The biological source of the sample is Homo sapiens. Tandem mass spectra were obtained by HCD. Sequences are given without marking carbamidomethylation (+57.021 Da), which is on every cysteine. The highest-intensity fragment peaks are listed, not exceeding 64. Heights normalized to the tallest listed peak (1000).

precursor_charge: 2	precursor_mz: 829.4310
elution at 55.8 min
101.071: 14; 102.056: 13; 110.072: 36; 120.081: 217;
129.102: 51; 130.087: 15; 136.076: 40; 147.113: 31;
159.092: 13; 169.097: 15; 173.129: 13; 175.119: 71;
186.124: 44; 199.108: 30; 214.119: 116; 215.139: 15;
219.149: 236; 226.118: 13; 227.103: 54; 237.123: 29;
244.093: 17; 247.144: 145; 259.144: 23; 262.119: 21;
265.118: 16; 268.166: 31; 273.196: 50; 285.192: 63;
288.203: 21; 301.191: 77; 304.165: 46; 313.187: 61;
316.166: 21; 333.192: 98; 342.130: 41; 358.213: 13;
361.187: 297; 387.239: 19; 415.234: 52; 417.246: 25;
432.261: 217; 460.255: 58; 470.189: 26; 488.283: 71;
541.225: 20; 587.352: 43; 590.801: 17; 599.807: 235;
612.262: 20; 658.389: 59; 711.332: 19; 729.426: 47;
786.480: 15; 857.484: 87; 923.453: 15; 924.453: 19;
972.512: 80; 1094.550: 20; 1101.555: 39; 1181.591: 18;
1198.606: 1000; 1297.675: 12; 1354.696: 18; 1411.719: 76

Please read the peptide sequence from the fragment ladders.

In neutral form, the 2+ precursor at m/z 829.4310 has a mass of 1656.847 Da.

y ladder, starting at 19.018 for water plus a proton, read from the C-terminus:
y1 175.119: +156.101 = R
y3 417.246: +242.127 = tentatively E + L/I, or K + N, order unknown
y4 488.283: +71.037 = A
y5 587.352: +99.069 = V
y6 658.389: +71.037 = A
y7 729.426: +71.037 = A
y8 857.484: +128.058 = Q
y9 972.512: +115.028 = D
y10 1101.555: +129.043 = E
y11 1198.606: +97.051 = P
y12 1297.675: +99.069 = V
y ion 1411.719: +114.044 = a mass that would fit N, or G + G
From the end of the y ladder to the whole peptide (MH+): 246.14 = tentatively F + V, order unknown

From a start of one proton (1.007), the b ions read from the N-terminal end:
b2 247.144: +246.137 = tentatively F + V, order unknown
b3 304.165: +57.021 = G
b4 361.187: +57.022 = G
b5 460.255: +99.068 = V
b ion 1354.696: +894.441 = a gap of unknown composition
Delta mass, final b ion to full peptide (MH+ minus water): 285.15 = tentatively E + R, or V + W, order unknown

b 1354.696 plus y 417.246 differs from the neutral mass plus two protons by 113.08 = L/I
b 1354.696 plus y 175.119 differs from the neutral mass plus two protons by 129.05 = E

Putting the steps together: (246.137 Da)GGVPEDQAAVALER. This is not a full sequence. Read L as L or I.

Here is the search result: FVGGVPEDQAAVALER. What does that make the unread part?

- FV: calculated 246.137, observed 246.137
Peptide mass: 1656.847 Da (calculated).

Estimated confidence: 0.99
Peak assignments:
y1 175.119
y3 417.246
y4 488.283
y5 587.352
y6 658.389
y7 729.426
y8 857.484
y9 972.512
y10 1101.555
y11 1198.606
y11 2+ 599.807
y12 1297.675
y14 1411.719
b2 247.144
b3 304.165
b4 361.187
b5 460.255
b14 1354.696
y11-NH3 1181.591
y11-H2O 2+ 590.801
a2 219.149
a4 333.192
a5 432.261
int. PE-CO 199.108
int. VGG 214.119
int. PE 227.103
int. DQ 244.093
int. VGGV 313.187
int. PED 342.130
int. PEDQ 470.189
int. PEDQA 541.225
int. PEDQAA 612.262
immonium Q 101.071
immonium E 102.056
immonium F 120.081